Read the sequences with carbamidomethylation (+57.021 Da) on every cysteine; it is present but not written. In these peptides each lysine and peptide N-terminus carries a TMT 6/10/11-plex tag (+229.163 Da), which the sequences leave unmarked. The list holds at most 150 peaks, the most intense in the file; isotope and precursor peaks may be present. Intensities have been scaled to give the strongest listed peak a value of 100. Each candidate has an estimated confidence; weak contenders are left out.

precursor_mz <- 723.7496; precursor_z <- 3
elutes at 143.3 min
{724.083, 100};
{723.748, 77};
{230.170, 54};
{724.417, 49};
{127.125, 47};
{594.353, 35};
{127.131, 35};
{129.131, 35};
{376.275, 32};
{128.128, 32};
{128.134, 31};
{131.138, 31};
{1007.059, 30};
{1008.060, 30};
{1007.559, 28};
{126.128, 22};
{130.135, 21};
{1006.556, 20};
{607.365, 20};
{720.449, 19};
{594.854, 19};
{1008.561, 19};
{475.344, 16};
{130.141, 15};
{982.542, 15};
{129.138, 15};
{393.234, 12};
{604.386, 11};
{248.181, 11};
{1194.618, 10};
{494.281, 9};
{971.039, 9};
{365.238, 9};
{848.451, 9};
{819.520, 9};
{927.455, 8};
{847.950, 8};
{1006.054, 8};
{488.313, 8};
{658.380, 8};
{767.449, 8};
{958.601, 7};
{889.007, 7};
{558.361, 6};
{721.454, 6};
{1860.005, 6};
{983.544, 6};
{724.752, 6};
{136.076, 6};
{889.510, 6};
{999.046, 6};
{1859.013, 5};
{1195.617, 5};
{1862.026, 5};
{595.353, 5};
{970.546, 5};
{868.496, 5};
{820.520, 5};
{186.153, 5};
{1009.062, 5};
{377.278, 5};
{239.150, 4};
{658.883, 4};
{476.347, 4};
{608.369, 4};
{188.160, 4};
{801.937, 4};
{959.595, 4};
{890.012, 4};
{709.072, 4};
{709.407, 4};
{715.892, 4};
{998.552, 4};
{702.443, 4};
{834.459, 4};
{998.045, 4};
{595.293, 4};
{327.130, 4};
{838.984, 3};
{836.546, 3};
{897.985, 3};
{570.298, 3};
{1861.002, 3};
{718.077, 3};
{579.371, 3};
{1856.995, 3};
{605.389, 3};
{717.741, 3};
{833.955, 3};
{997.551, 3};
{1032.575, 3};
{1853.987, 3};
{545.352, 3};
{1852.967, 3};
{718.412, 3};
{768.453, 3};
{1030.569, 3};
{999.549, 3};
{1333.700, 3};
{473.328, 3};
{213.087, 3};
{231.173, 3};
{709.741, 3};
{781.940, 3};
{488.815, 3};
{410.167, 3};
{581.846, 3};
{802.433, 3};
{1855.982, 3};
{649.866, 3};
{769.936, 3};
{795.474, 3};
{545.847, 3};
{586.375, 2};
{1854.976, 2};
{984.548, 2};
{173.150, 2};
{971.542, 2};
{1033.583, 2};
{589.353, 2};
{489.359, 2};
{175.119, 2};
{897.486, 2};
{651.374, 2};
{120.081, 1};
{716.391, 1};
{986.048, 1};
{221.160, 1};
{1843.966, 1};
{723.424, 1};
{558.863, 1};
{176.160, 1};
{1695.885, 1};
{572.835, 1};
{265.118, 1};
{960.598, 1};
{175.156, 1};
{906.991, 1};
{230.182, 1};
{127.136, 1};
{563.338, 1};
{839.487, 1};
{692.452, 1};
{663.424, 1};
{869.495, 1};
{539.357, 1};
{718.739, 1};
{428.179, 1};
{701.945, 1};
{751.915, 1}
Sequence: YTLIVRPDNTYEVK
How sure: 99%
PTMs: only the fixed ones | Theoretical neutral mass: 2168.2247 Da | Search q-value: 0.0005 | Source protein: Calreticulin (CALR, P27797) | Position in protein: 172-185 | Species: Homo sapiens | Observed mass: 2168.227 Da | Cleavage: one end was not made by the enzyme | Residues the ladder does not order: P7-D8
Matched peaks:
tag reporter 126.128
tag reporter 127.125
tag reporter 127.131
tag reporter 127.136
tag reporter 128.128
tag reporter 128.134
tag reporter 129.131
tag reporter 129.138
tag reporter 130.135
tag reporter 130.141
tag reporter 131.138
imm(Y) 136.076
internal PD 213.087
whole tag 230.170
whole tag iso1 231.173
internal TY 265.118
internal PDN 327.130
a1 365.238
y1 376.275
y1 iso1 377.278
b1 393.234
internal PDNT 428.179
y2 475.344
y2 iso1 476.347
b6^2 488.313
b6^2 iso1 488.815
b2 494.281
a3 579.371
y3-H2O 586.375
b3-H2O 589.353
b8^2 594.353
b8^2 iso1 594.854
b8^2 iso2 595.353
y3 604.386
y3 iso1 605.389
b3 607.365
b3 iso1 608.369
b9^2 651.374
a4 692.452
b4-H2O 702.443
p-H2O^3 717.741
p-H2O^3 iso1 718.077
p-H2O^3 iso2 718.412
b4 720.449
b4 iso1 721.454
p^3 723.748
p^3 iso1 724.083
p^3 iso2 724.417
p^3 iso3 724.752
y4 767.449
y4 iso1 768.453
y11^2 781.940
b5 819.520
b5 iso1 820.520
b12^2 847.950
b12^2 iso1 848.451
y5 868.496
y5 iso1 869.495
y13^2 889.007
y13^2 iso1 889.510
y13^2 iso2 890.012
b13^2 897.486
b6-NH3 958.601
y6 982.542
y6 iso1 983.544
y6 iso2 984.548
y8 1194.618
y8 iso1 1195.617
y9-NH3 1333.700

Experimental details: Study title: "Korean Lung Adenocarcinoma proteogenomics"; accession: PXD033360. In terms of species, the sample is from Homo sapiens. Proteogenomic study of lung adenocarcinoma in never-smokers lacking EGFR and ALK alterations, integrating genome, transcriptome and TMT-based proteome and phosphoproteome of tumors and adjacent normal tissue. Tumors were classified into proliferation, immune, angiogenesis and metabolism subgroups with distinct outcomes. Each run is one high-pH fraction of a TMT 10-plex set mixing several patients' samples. Experimental condition: material: lung tissue; clinical group: never-smoker lung adenocarcinoma without EGFR or ALK alteration; extract: tryptic peptides, high-pH reversed-phase fraction, global proteome; fraction: 12. Protein digestion was performed with trypsin. Mass spectrometer Q Exactive, fragmentation HCD.